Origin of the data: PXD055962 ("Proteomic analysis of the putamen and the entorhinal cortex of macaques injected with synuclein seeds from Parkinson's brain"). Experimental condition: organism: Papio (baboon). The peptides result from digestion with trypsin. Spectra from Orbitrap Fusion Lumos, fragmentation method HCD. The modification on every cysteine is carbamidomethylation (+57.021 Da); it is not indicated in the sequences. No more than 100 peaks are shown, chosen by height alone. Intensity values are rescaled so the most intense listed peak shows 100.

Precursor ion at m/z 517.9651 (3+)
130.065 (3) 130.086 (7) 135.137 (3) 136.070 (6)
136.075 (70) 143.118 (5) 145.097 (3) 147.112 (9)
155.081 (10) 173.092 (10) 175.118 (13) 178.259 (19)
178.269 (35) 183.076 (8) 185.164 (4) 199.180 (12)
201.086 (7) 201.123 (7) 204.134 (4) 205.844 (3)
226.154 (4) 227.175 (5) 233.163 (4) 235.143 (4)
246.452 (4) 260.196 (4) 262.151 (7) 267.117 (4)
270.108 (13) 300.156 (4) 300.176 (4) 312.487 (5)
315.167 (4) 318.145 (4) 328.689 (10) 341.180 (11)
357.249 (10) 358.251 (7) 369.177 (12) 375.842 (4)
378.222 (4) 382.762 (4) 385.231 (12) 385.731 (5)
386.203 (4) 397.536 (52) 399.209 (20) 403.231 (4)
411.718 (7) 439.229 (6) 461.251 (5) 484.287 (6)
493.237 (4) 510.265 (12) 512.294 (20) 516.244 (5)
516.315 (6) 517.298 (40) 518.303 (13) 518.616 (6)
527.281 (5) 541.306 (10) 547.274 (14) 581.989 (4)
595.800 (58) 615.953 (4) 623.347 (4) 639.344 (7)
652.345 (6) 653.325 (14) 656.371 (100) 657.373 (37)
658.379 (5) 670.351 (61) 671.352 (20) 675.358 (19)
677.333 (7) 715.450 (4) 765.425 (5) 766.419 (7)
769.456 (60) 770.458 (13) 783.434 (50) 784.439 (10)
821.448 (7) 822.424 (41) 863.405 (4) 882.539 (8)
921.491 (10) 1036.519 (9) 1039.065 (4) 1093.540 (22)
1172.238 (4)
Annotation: 130.086 [y1-NH3]; 145.097 [y3++]; 147.112 [y1]; 199.180 [internal LI-CO]; 201.123 [y2-NH3]; 227.175 [internal LI]; 262.151 [b5-H2O++]; 300.156 [internal LGE]; 300.176 [y6++]; 328.689 [y7++]; 385.231 [y8++]; 385.731 [y8++ isotope]; 386.203 [y4-NH3]; 403.231 [y4]; 484.287 [b4]; 512.294 [parent-NH3+++]; 516.315 [y5]; 541.306 [b5]; 623.347 [b12-H2O++]; 639.344 [y7-NH3]; 652.345 [b6-H2O]; 653.325 [b6-NH3]; 656.371 [y7]; 657.373 [y7 isotope]; 658.379 [y7 2nd isotope]; 670.351 [b6]; 671.352 [b6 isotope]; 765.425 [b7-H2O]; 769.456 [y8]; 770.458 [y8 isotope]; 783.434 [b7]; 784.439 [b7 isotope]; 882.539 [y9]
Proposed peptides:
- KQNLGELIGT(-h2o)LNAAK (confidence 90%)
Modifications: dehydration on T10 | Molecular formula: C68H118N20O21 | Calculated mass: 1550.8780 Da | Explained intensity: 44% | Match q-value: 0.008